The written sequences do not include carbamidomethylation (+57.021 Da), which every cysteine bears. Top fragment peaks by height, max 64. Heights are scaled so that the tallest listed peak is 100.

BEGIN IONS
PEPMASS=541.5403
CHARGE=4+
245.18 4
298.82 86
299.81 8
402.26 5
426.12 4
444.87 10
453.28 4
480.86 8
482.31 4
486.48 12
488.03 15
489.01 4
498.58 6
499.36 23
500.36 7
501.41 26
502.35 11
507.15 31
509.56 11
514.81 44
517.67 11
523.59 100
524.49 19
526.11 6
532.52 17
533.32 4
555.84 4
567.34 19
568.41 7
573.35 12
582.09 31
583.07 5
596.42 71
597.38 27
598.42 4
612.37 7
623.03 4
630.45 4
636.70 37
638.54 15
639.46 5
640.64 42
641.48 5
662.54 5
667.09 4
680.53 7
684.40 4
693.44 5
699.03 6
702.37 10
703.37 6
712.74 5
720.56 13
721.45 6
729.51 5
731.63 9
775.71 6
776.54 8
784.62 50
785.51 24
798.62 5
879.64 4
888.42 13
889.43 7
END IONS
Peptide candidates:
1. LMAEGAEWLNKPVQPPGLGR [99%]
Mods: none
Molecular formula: C97H155N27O27S
Monoisotopic mass: 2162.1306 Da
Mass error: +0.7 ppm
Share of listed intensity explained: 49%
Bonds covered: 9 of 19
Protein match: acetyl-CoA carboxytransferase (CHLRE_12g519100v5, A8J646)
Residues: 436-455
Peak labels:
ion	m/z
y4	402.26
y5	499.36
y6	596.42
y6++	298.82
y11++	582.09
y12++	638.54
y13++	731.63
y13+++	488.03
y18+++	640.64
b2	245.18
b6	573.35
b7	702.37
b8	888.42
b8++	444.87
b9++	501.41
b13++	720.56
b14++	784.62
y5 M+1	500.36
y6 M+1	597.38
b7 M+1	703.37
b8 M+1	889.43

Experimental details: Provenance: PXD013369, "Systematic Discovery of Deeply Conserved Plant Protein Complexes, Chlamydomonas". The biological material was derived from Chlamydomonas reinhardtii. The sample: run type: fraction series; strain: UTEX 2337 (cell wall-less); material: whole cells; extract: nuclear extract (CelLytic PN kit); method: size exclusion fractionation (BioSep-SEC-s4000), Orbitrap Fusion; fraction: 27. Digested with trypsin. Low-resolution MS/MS; allow 0.5 m/z on fragment masses.